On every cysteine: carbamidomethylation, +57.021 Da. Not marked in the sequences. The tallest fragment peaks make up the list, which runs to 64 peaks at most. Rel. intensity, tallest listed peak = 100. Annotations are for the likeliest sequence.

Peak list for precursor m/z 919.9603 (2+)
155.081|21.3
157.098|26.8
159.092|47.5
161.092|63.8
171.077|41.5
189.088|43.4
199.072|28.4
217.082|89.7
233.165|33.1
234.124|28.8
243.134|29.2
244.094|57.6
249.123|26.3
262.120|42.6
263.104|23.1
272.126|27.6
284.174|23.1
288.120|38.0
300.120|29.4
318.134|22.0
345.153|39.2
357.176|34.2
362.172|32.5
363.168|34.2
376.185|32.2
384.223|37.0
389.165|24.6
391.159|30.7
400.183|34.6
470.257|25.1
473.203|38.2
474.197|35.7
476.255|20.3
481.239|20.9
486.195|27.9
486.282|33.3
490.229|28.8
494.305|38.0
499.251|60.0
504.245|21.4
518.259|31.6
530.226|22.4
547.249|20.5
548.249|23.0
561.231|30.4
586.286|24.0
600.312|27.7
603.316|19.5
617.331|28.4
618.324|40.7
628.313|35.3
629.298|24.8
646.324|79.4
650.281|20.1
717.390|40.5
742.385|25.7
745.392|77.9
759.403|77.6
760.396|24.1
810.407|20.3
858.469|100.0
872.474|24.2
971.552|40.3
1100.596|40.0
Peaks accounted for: y2 at 161.09, b2 at 157.10, b4 at 384.22, b5 at 499.25, b6 at 646.32, b7 at 745.39, b8 at 858.47, b9 at 971.55, b10 at 1100.60, y3-H2O at 272.13, b5-H2O at 481.24, b6-H2O at 628.31, b6-NH3 at 629.30, a6 at 618.32, a7 at 717.39, internal SEA at 288.12, internal NFT-H2O at 345.15, internal LEN at 357.18, internal DFV at 362.17, internal NFT at 363.17, internal TSEA at 389.17, internal QDF at 391.16, internal GVQD at 400.18, internal LLEN at 470.26, internal VQDF at 490.23, internal LENF at 504.25
Putative peptide: VGVQDFVLLENFTSEAA - 0.99
Molecular formula: C83H127N19O28; Precursor error: -2.0 ppm; Intensity explained: 46%; Bonds covered: 9 of 16; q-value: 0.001; Residues whose order the peaks leave open: V1-G2, V3-Q4, N11-E15

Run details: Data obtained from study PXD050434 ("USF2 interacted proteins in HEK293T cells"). The sample was taken from Homo sapiens. Experimental condition: strain: HEK293T; material: cells; genotype: overexpression of GFP-USF2; treatment: GFP-Trap pull-down (bait GFP-USF2); extract: GFP-Trap eluate. Protease used: trypsin. These are HCD spectra acquired on Orbitrap Exploris 240.